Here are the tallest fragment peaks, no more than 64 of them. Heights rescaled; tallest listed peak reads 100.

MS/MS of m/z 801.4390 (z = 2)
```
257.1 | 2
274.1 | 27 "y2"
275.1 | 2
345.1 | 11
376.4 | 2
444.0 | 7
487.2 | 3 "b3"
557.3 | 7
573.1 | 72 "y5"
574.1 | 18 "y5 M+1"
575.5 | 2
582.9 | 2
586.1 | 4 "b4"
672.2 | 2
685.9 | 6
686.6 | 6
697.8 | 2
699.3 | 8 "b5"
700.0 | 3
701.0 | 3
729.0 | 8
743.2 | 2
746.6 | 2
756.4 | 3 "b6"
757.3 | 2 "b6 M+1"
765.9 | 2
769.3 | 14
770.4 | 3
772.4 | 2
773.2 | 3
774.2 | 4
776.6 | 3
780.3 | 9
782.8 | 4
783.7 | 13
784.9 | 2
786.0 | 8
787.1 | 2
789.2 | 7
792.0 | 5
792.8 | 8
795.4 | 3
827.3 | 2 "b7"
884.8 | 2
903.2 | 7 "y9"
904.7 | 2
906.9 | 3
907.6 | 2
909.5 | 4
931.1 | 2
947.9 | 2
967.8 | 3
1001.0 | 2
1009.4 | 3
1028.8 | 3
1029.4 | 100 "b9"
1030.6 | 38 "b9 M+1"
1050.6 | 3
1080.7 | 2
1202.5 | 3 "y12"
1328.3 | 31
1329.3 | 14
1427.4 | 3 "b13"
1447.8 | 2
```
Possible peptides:
1. (tmt)-GLSVLGASDPSDVR: very high, 99%
Molecular formula: C65[13C]4H117N18[15N]O24
Calculated monoisotopic mass: 1600.8623 Da
Cleavages seen: 9 of 13
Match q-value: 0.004
Protein match: Pleckstrin homology domain containing, family A member 5 (Plekha5, E9Q6H8)
Residues: 1088-1101
Order taken from the database: G1-L2, S8-D9, P10-D12

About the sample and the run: The study covers Homo sapiens and Mus musculus. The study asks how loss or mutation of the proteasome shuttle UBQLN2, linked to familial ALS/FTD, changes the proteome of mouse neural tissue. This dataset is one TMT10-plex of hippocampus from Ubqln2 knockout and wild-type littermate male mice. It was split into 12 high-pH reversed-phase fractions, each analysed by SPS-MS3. Conditions of this sample: material: hippocampus; tmt channels: Ubqln2 knockout and wild type littermates mixed; method: TMT10-plex SPS-MS3, Orbitrap Fusion; fraction: 7. The protease used was trypsin. The data were collected using CID fragmentation. Fragment masses are of low resolution, good to about 0.5 m/z.